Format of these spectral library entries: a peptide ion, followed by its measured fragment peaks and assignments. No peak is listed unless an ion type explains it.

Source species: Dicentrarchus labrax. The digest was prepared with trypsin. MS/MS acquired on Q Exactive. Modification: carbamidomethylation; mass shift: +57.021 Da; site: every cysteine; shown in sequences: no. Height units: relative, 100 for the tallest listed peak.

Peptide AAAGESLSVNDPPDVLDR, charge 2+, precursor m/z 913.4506
129.066; 2.8 = internal AG
143.082; 7.5 = b_2
173.129; 5.1 = internal SL-CO
175.120; 11.8 = y_1
187.071; 3.9 = internal GE
201.123; 4.1 = internal SL
258.110; 3.7 = internal AGE
290.147; 3.5 = y_2
329.146; 4.7 = internal VND
403.231; 6.4 = y_3
469.207; 2.7 = b_6-H2O
487.216; 2.9 = b_6
502.301; 13.7 = y_4
617.329; 2.9 = y_5
714.381; 6.2 = y_6
794.409; 3.3 = y_7-NH3
811.432; 100.0 = y_7
926.457; 3.6 = y_8
1023.487; 2.9 = y_9-NH3
1040.502; 10.5 = y_9
1139.573; 6.3 = y_10
1226.605; 14.9 = y_11
1339.693; 3.1 = y_12
1426.722; 3.6 = y_13
1612.776; 2.5 = y_15
Match probability: 0.99

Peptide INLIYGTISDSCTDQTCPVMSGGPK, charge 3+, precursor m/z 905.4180
200.139; 8.8 = a_2
226.154; 7.0 = y_2-H2O
228.134; 100.0 = b_2
244.166; 12.4 = y_2
301.188; 8.2 = y_3
341.218; 73.5 = b_3
358.208; 18.5 = y_4
445.240; 28.1 = y_5
454.303; 12.0 = b_4
576.280; 30.5 = y_6
757.426; 14.4 = b_7-H2O
772.401; 100.0 = y_8
775.434; 8.4 = b_7
932.430; 38.8 = y_9
1033.479; 30.8 = y_10
1276.565; 14.3 = y_12
1377.613; 15.4 = y_13
Match probability: 0.99

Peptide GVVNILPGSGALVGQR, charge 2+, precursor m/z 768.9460
129.102; 5.9 = a_2
157.097; 4.7 = b_2
157.133; 2.5 = internal AL-CO
175.119; 2.5 = y_1
185.128; 3.4 = internal AL
200.139; 5.0 = internal NI-CO
214.118; 10.4 = internal VN
228.134; 5.9 = internal NI
256.165; 4.4 = b_3
285.155; 2.5 = internal VGQ
327.202; 5.2 = internal VNI
360.198; 2.9 = y_3
370.208; 5.8 = b_4
438.271; 8.0 = internal NILP
455.298; 4.2 = a_5
466.265; 8.7 = b_5-NH3
471.261; 2.8 = y_10(2+)
483.291; 9.6 = b_5
579.348; 2.8 = b_6-NH3
596.376; 3.2 = b_6
700.408; 2.6 = y_7
844.462; 4.4 = y_9
924.492; 3.0 = y_10-NH3
941.515; 100.0 = y_10
1054.599; 23.2 = y_11
1167.683; 3.6 = y_12
1281.725; 2.5 = y_13
Match probability: 0.99

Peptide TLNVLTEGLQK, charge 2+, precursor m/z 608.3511
84.045; 9.0 = imm. E-H2O
84.081; 35.1 = imm. K-NH3
86.097; 60.2 = imm. L/I
87.056; 14.4 = imm. N
101.071; 17.7 = imm. Q
129.102; 38.8 = y_1-H2O
130.086; 27.4 = y_1-NH3
147.113; 42.3 = y_1
187.144; 100.0 = a_2
197.128; 12.4 = b_2-H2O
214.155; 14.9 = internal LQ-CO
215.139; 28.5 = b_2
242.150; 8.5 = internal LQ
329.182; 25.3 = b_3
445.277; 16.9 = y_4
675.366; 26.8 = y_6
788.450; 36.0 = y_7
887.518; 9.7 = y_8
1001.561; 19.6 = y_9
Match probability: 0.99